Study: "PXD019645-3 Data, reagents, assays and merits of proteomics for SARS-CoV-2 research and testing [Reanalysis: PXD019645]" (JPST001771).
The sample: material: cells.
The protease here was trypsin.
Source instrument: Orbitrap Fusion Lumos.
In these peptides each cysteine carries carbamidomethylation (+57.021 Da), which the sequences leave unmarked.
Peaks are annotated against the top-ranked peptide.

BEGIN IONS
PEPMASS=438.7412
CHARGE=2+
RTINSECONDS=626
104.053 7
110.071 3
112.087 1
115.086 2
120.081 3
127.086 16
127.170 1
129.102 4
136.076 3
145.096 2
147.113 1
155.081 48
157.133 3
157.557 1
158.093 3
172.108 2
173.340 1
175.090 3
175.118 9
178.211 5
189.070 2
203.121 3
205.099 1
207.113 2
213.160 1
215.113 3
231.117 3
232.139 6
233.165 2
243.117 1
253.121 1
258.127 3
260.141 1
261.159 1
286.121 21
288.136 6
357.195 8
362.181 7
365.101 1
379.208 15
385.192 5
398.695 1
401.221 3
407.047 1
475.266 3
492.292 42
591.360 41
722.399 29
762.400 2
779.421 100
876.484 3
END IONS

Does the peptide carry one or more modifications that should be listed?
No modifications to list.

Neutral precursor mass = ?
In daltons, 875.468, from (m/z − 1.00728) × 2.

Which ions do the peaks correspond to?
| m/z | ion |
|---|---|
| 175.118 | y1 |
| 232.139 | y2 |
| 379.208 | y3 |
| 492.292 | y4 |
| 591.360 | y5 |
| 722.399 | y6 |
| 779.421 | y7 |
| 155.081 | b2 |
| 286.121 | b3 |
| 385.192 | b4 |
| 158.093 | y1-NH3 |
| 215.113 | y2-NH3 |
| 362.181 | y3-NH3 |
| 475.266 | y4-NH3 |
| 762.400 | y7-NH3 |
| 127.086 | a2 |
| 258.127 | a3 |
| 357.195 | a4 |
| 189.070 | int GM |
| 203.121 | int MV-CO |
| 205.099 | int FG |
| 213.160 | int VL |
| 231.117 | int MV |
| 233.165 | int LF-CO |
| 261.159 | int LF |
| 288.136 | int GMV |
| 401.221 | int GMVL |
| 104.053 | M immonium |
| 112.087 | R-NH3 immonium |
| 120.081 | F immonium |

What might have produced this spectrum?
1. PGMVLFGR | 0.99